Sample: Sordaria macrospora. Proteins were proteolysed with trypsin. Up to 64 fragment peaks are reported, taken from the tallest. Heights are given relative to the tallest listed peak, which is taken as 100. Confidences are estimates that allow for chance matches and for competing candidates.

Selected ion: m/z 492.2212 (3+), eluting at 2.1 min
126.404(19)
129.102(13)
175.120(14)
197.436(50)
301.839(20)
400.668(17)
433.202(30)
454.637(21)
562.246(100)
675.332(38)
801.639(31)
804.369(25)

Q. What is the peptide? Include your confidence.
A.
1. KHEEM[+15.9949]ELEEER, probability 99%

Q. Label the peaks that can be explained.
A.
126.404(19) [none]
129.102(13) [none]
175.120(14) [y(1)]
197.436(50) [none]
301.839(20) [none]
400.668(17) [b(6)^2]
433.202(30) [y(3)]
454.637(21) [none]
562.246(100) [y(4)]
675.332(38) [y(5)]
801.639(31) [none]
804.369(25) [y(6)]

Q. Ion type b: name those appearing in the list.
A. b6.